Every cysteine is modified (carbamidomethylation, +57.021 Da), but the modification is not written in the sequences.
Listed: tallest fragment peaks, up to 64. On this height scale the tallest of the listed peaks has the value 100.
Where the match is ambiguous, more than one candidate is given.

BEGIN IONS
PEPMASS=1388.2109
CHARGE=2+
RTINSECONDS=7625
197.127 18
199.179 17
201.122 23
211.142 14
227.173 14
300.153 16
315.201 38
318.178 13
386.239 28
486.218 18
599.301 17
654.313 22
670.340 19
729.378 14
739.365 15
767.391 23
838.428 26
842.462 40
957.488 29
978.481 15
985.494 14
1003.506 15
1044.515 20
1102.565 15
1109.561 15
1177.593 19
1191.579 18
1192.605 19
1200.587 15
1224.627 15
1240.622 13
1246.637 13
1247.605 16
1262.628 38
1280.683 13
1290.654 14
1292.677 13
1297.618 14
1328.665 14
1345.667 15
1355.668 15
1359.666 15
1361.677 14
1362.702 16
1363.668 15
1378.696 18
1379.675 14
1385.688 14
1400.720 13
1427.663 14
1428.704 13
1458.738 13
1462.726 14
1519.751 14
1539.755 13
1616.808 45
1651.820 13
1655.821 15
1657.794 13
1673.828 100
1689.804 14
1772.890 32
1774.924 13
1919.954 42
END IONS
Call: AGLEDLASVFVGPSAVAFSN[Deamidated]EDVIAPAK
ID confidence: 0.98
Competing matches: -
Modifications: deamidation on N20
Chemical formula: C125H195N29O42
Calculated mass: 2774.4014 Da
Precursor error: +2.1 ppm
Explained intensity: 54%
Bond coverage: 16 of 27
Order not shown by the fragments: A1-D5, S8-V9, S14-A15, E21-I24, P26-K28
Interpreted peaks:
1673.828	y17
1616.808	y16
1919.954	y19
842.462	y8
315.201	y3
1262.628	y12
1772.890	y18
957.488	y9
386.239	y4
838.428	b9-18
201.122	y2-17
1044.515	y10
670.340	b7
1191.579	y11
486.218	b5
599.301	b6
300.153	int GLE
1655.821	y17-18
1102.565	b11
1003.506	b10
739.365	b8-18
1361.677	y13
985.494	b10-18
1519.751	y15
1379.675	p-17^2
318.178	int VAF

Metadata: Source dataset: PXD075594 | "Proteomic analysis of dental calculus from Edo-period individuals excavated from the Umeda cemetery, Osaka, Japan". The sample: organism: Homo sapiens; material: dental calculus (archaeological). Cleaved with trypsin. Fragmentation by HCD; spectra measured on Q Exactive Plus.